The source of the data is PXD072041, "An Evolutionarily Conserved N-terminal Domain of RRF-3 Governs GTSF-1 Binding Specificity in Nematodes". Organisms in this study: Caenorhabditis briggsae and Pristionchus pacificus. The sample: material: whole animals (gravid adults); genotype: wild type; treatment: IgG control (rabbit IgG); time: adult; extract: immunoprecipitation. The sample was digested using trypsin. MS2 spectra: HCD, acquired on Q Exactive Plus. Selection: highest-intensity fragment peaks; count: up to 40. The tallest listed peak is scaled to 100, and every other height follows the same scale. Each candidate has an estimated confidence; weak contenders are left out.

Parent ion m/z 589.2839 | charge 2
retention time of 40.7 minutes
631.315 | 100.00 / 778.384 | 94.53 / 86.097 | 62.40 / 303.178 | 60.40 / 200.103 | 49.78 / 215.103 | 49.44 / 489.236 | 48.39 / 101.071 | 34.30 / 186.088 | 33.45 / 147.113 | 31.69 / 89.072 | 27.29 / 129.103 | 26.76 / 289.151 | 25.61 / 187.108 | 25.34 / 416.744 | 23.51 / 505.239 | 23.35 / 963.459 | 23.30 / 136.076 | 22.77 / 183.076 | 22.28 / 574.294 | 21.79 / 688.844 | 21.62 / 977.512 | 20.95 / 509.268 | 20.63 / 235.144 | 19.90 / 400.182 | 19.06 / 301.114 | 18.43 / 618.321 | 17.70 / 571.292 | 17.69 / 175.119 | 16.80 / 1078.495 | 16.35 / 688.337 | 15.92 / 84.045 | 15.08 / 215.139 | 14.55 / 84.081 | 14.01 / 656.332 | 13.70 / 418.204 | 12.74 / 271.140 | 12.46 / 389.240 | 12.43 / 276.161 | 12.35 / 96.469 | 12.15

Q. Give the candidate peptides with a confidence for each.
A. VDGQFGGVDQR (near certain)

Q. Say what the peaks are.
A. y1 at 175.119, y2 at 303.178, y3 at 418.204, y5 at 574.294, y6 at 631.315, y7 at 778.384, y9 at 963.459, y10 at 1078.495, b2 at 215.103, b4 at 400.182, a2 at 187.108, internal-DGQ at 301.114, immonium Q-NH3 at 84.045, immonium Q at 101.071

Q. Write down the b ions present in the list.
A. b2 and b4.

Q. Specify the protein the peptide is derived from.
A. Methionine--tRNA ligase, mitochondrial (L5515_002787, A0AAE9J5H0, Caenorhabditis briggsae), residues 706 to 716 (not unique: other genes encoding it, 2).

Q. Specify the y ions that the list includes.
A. y1, y2, y3, y5, y6, y7, y9 and y10.